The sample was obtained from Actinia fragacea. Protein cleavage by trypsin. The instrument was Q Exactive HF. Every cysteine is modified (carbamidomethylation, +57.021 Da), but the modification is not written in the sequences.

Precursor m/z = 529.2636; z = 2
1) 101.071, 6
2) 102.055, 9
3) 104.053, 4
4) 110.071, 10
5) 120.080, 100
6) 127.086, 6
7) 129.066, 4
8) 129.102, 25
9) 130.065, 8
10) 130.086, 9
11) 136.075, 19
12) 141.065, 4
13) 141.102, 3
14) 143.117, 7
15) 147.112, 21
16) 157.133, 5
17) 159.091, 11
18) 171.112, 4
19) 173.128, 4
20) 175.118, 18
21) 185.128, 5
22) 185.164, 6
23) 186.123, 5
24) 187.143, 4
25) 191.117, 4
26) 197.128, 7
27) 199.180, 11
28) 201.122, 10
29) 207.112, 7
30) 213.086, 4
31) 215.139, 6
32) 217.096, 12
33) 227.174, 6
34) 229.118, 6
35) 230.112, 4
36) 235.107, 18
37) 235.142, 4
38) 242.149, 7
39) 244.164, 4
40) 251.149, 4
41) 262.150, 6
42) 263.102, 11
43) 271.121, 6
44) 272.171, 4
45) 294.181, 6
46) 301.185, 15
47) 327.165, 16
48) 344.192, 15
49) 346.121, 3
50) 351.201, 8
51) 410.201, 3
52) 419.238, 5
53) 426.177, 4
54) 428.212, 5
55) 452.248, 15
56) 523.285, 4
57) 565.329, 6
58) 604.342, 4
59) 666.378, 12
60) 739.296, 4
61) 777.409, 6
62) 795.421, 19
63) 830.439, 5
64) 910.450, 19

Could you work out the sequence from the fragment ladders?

Precursor at m/z 529.2636 and 2+, hence neutral mass 1056.513 Da.

y series read C-terminus first; origin at water plus a proton (19.018):
y1 147.112: +128.094 = K
y2 294.181: +147.069 = F
y3 351.201: +57.020 = G
y4 452.248: +101.047 = T
y5 565.329: +113.081 = L/I
y6 666.378: +101.049 = T
y7 795.421: +129.043 = E
y8 910.450: +115.029 = D
From the last y ion up to MH+: 147.07 = F

The matching sequence is FDETLTGFK, which has a calculated mass of 1056.513 Da. Telling L from I takes more than these masses.

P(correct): 0.99
Ion assignments:
- 147.112: y1
- 294.181: y2
- 351.201: y3
- 452.248: y4
- 565.329: y5
- 666.378: y6
- 795.421: y7
- 910.450: y8
- 263.102: b2
- 129.102: y1-H2O
- 130.086: y1-NH3
- 777.409: y7-H2O
- 235.107: a2
- 187.143: internal-TL-CO
- 197.128: internal-TL-H2O
- 215.139: internal-TL
- 346.121: internal-DET
- 102.055: immonium E
- 120.080: immonium F